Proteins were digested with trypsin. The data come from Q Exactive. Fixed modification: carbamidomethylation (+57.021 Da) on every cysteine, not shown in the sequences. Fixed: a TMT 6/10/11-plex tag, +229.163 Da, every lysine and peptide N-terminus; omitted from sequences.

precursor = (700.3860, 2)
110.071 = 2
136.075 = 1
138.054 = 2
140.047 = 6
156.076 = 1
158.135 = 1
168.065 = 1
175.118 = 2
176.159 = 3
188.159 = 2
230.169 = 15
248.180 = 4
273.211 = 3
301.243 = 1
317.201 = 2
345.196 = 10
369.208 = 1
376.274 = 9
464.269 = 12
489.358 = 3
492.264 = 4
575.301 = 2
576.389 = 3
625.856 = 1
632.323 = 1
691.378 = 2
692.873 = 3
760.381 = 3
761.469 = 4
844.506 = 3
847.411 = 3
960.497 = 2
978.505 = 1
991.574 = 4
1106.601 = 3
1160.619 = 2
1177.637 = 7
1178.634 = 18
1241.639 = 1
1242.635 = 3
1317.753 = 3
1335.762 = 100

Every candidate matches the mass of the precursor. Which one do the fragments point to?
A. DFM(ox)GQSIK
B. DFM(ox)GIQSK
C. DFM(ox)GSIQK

The peptide is DFM(ox)GQSIK (A). The b and y ions that match come to 6 for A, 4 for B and 4 for C.

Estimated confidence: 99%
Peaks accounted for: [(230.169, "whole tag"), (317.201, "a1"), (345.196, "b1"), (376.274, "y1"), (464.269, "a2"), (489.358, "y2"), (492.264, "b2"), (575.301, "b3-CH4SO"), (576.389, "y3"), (632.323, "b4-CH4SO"), (691.378, "p-H2O++"), (760.381, "b5-CH4SO"), (761.469, "y5"), (844.506, "y6-CH4SO"), (847.411, "b6-CH4SO"), (960.497, "b7-CH4SO"), (991.574, "y7-CH4SO")]